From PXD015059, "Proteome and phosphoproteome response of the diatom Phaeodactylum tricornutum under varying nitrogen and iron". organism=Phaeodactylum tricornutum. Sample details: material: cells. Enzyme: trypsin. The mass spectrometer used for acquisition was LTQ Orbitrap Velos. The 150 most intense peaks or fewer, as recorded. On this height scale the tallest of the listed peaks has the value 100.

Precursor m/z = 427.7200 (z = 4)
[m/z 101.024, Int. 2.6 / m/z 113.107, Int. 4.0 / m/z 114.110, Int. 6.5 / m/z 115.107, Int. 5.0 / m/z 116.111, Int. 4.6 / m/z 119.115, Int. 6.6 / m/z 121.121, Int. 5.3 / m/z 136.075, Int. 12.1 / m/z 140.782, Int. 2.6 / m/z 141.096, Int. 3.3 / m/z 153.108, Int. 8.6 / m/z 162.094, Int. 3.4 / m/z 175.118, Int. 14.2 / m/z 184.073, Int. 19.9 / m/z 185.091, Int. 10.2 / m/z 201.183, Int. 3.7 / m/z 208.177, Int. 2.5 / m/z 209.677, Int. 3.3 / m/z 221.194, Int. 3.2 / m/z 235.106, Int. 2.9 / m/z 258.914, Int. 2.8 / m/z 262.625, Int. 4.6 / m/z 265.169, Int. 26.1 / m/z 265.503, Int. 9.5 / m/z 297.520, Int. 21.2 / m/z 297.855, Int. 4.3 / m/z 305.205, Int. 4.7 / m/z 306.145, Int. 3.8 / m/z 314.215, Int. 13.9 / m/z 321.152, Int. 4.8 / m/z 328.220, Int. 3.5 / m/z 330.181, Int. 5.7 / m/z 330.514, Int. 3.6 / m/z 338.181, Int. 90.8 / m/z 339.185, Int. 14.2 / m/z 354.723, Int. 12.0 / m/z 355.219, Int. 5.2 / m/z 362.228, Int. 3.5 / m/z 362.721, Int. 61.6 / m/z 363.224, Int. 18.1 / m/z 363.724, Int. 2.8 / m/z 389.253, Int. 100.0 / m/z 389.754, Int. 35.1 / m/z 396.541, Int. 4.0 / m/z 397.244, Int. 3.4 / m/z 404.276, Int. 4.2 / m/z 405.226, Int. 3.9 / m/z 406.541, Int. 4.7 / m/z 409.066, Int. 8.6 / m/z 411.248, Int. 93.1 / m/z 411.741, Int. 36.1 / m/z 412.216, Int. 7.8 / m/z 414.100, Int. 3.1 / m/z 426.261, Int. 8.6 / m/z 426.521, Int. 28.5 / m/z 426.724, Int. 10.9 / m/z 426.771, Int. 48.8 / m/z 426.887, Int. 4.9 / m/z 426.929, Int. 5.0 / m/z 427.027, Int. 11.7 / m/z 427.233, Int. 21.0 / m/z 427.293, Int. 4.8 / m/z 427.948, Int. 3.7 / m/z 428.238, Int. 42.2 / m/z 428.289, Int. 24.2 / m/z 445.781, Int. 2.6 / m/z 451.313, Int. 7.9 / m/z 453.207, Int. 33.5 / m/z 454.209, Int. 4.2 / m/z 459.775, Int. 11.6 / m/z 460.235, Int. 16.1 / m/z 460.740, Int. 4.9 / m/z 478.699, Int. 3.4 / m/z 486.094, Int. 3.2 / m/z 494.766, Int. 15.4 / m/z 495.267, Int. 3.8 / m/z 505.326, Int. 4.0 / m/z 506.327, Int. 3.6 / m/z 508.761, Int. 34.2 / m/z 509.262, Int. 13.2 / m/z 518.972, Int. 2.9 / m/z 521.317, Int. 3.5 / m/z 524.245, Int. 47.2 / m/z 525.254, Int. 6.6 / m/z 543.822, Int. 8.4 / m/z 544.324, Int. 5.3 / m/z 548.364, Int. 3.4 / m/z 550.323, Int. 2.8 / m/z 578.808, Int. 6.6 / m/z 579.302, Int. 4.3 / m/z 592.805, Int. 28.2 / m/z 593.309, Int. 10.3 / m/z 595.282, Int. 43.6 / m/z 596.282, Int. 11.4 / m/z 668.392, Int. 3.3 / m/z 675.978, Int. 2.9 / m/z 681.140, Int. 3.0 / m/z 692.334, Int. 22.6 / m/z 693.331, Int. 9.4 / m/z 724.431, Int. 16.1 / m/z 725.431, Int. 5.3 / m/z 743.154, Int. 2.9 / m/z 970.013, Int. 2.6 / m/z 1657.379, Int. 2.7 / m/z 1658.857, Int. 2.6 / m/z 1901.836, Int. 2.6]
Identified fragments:
mz,ion
175.118,y1
338.181,y2
453.207,y3
524.245,y4
262.625,y4(2+)
595.282,y5
692.334,y6
460.235,b5(2+)
508.761,b6(2+)
592.805,b8(2+)
321.152,y2-17
724.431,b4-98
362.721,b4-98(2+)
411.248,b5-98(2+)
459.775,b6-98(2+)
543.822,b8-98(2+)
136.075,Y immonium
113.107,reporter
114.110,reporter
115.107,reporter
116.111,reporter
119.115,reporter
121.121,reporter
339.185,y2 iso1
363.224,b4-98(2+) iso1
363.724,b4-98(2+) iso2
454.209,y3 iso1
460.740,b5(2+) iso1
509.262,b6(2+) iso1
544.324,b8-98(2+) iso1
593.309,b8(2+) iso1
596.282,y5 iso1
693.331,y6 iso1
725.431,b4-98 iso1
Proposed peptide: (itraq8)-RPPS(ph)PPPAADYR (high)
Modifications: an iTRAQ 8-plex tag on the N-terminus and phosphorylation on S4 | Formula: C66[13C]7H115N21[15N]O23P | Monoisotopic mass: 1706.8448 Da | Matched intensity: 49% | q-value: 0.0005 | Neutral mass: 1706.851 Da